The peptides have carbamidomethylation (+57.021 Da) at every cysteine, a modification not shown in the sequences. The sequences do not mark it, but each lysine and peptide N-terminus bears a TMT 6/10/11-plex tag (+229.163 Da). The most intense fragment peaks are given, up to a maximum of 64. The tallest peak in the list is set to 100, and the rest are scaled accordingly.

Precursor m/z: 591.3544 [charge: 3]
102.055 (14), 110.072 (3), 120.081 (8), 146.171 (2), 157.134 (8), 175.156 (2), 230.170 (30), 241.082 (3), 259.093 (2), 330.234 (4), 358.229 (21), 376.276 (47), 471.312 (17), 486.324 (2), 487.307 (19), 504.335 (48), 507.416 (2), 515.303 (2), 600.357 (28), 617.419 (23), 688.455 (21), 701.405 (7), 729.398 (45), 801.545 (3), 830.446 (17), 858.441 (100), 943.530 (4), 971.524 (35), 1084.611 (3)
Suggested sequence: QLEEELLALQK - very strong, 99%
Modifications: only the fixed ones
Error: -4.7 ppm
Matched intensity: 95%
Backbone bonds with an ion: 10 of 10
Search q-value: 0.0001
Source protein: Tropomyosin 2 (beta) (tpm2, A0A0R4IM99)
Precursor neutral mass: 1771.041 Da
Residues the ladder does not order: none
What each peak is: b5 (858.44) | y2 (504.34) | y1 (376.28) | b4 (729.40) | b6 (971.52) | whole tag (230.17) | b3 (600.36) | y3 (617.42) | y4 (688.46) | b1 (358.23) | y2-NH3 (487.31) | a5 (830.45) | b2 (471.31) | E immonium (102.06) | a4 (701.41) | a1 (330.23) | a6 (943.53) | y5 (801.55) | b7 (1084.61) | int. EE-H2O (241.08) | int. EE (259.09) | y2-H2O (486.32)

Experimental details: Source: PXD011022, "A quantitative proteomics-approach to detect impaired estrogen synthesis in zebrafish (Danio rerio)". The sample under study is from Danio rerio. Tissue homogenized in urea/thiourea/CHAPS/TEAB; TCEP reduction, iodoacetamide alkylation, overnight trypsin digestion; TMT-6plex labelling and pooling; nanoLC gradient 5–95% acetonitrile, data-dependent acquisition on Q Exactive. Experimental condition: material: liver; time: 21 days exposure. The protease used was trypsin. The instrument in this experiment was Q Exactive.